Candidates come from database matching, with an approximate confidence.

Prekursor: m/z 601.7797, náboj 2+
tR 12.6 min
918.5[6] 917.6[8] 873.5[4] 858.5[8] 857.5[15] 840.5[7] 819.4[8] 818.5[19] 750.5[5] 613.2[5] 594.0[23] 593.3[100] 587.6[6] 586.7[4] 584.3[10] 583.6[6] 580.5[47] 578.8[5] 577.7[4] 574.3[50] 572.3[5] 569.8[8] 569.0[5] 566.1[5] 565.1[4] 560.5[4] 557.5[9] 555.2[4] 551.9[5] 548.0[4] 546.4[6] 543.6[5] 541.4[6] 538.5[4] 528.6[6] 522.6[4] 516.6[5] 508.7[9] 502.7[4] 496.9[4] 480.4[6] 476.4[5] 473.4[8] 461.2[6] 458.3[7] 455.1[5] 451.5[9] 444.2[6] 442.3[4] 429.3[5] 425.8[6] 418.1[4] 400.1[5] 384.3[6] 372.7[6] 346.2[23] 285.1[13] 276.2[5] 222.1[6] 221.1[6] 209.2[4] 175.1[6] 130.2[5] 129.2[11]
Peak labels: 175.1 y1, 346.2 y3, 444.2 y4-NH3, 461.2 y4, 572.3 y5-H2O, 613.2 b6, 857.5 b8, 858.5 b8 isotope
First choice: (+43.01)-GAERGVEDGNR (speculative)
Neutral mass: 1201.545 Da

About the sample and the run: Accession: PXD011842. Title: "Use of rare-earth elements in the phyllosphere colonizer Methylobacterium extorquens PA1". The origin of the sample is Methylorubrum extorquens PA1. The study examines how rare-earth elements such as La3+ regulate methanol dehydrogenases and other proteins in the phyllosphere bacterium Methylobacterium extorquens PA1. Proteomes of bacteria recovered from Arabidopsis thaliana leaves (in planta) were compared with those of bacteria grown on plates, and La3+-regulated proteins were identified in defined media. Sample conditions: strain: PA1; material: bacterial cells. Proteolytic enzyme: trypsin. For these measurements the instrument was Orbitrap Fusion and fragmentation was done by HCD. Fragment tolerance: 0.5 m/z.